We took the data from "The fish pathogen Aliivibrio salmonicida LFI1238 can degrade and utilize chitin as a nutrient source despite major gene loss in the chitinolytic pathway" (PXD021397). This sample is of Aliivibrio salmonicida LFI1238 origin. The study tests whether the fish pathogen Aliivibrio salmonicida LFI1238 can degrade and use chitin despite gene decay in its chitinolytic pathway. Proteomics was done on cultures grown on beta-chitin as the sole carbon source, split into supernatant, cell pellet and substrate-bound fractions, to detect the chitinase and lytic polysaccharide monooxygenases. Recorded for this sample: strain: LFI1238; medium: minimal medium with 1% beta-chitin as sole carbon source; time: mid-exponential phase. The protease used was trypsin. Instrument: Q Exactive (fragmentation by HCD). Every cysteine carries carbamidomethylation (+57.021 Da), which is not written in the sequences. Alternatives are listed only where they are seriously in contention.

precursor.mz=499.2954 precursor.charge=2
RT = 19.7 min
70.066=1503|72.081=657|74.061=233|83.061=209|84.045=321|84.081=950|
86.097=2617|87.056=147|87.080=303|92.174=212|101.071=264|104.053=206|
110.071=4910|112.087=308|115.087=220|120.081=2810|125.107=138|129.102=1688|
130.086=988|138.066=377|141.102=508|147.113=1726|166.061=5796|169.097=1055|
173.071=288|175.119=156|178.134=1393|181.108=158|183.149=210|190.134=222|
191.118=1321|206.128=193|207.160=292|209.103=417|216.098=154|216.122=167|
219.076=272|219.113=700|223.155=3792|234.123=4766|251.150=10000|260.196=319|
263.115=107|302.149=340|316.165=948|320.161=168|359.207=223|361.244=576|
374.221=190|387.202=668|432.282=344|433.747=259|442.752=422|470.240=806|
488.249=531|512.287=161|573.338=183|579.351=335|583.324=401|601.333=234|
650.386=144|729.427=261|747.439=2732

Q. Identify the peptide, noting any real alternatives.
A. LHPAFATLK
Reliability: firm
Could also be: none close

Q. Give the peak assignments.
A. {"70.066": "immonium P", "74.061": "immonium T", "84.081": "immonium K-NH3", "86.097": "immonium L/I", "110.071": "immonium H", "120.081": "immonium F", "129.102": "y1-H2O", "130.086": "y1-NH3", "141.102": "int. PA-CO", "147.113": "y1", "169.097": "int. PA", "191.118": "int. AF-CO", "219.113": "int. AF", "223.155": "a2", "251.150": "b2", "260.196": "y2", "302.149": "int. FAT-H2O", "316.165": "int. PAF", "320.161": "int. FAT", "361.244": "y3", "374.221": "y7(2+)", "387.202": "int. PAFA", "432.282": "y4", "433.747": "y8-H2O(2+)", "442.752": "y8(2+)", "488.249": "int. PAFAT", "579.351": "y5", "601.333": "int. PAFATL", "650.386": "y6", "729.427": "y7-H2O", "747.439": "y7"}